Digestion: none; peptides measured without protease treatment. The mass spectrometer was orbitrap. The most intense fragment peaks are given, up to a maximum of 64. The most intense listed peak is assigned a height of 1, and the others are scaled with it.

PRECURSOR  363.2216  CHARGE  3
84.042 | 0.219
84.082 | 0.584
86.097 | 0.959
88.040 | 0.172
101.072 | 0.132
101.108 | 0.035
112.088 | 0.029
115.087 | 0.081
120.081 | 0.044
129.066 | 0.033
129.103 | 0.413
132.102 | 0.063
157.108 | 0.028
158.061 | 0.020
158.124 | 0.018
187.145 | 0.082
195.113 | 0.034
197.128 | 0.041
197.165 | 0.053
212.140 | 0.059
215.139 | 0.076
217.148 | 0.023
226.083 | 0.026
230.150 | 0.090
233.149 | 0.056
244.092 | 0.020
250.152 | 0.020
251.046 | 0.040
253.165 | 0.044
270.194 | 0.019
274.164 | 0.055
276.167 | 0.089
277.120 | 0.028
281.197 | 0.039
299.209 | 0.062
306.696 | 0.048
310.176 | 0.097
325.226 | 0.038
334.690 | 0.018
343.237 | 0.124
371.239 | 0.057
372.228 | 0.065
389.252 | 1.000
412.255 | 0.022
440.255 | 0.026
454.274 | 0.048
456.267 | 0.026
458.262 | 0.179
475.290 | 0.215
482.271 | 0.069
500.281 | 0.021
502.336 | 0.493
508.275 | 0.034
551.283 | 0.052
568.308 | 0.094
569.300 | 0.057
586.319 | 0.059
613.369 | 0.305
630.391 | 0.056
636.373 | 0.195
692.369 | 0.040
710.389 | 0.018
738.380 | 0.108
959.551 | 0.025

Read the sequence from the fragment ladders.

The precursor ion at m/z 363.2216 carries charge 3+, so its neutral mass is 1086.643 Da.

y series, read from the C-terminus, starting from water plus a proton (19.018):
y1 132.102: +113.084 = L/I
y2 233.149: +101.047 = T
y3 389.252: +156.103 = R
y4 502.336: +113.084 = L/I
y5 630.391: +128.055 = Q
y ion 959.551: +329.160 = residues left unassigned
Whole peptide (MH+) minus the last y ion: 128.10 = K

b ions in order from the N-terminus, measured from a proton (1.007):
b2 230.150: +229.143 = a gap, perhaps K + T
b3 343.237: +113.087 = L/I
b4 458.262: +115.025 = D
b5 586.319: +128.057 = Q

Joining the ladders at b 230.150 and y 959.551: 101.04 = T

Matched to KTLDQIRTI, 1086.640 Da calc. Telling L from I takes more than these masses.

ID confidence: secure
What each peak is: {"389.252": "y3", "86.097": "Imm-L/I", "84.082": "Imm-K-NH3", "502.336": "y4", "613.369": "y5-NH3", "458.262": "b4", "88.040": "Imm-D", "101.072": "Imm-Q", "343.237": "b3", "568.308": "b5-H2O", "230.150": "b2", "215.139": "y2-H2O", "372.228": "y3-NH3", "132.102": "y1", "586.319": "b5", "212.140": "b2-H2O", "569.300": "b5-NH3", "371.239": "y3-H2O", "630.391": "y5", "233.149": "y2", "306.696": "y5-H2O(2+)", "325.226": "b3-H2O", "101.108": "a1", "112.088": "Imm-R-NH3", "440.255": "b4-H2O", "959.551": "y8", "244.092": "internal DQ", "270.194": "internal IR"}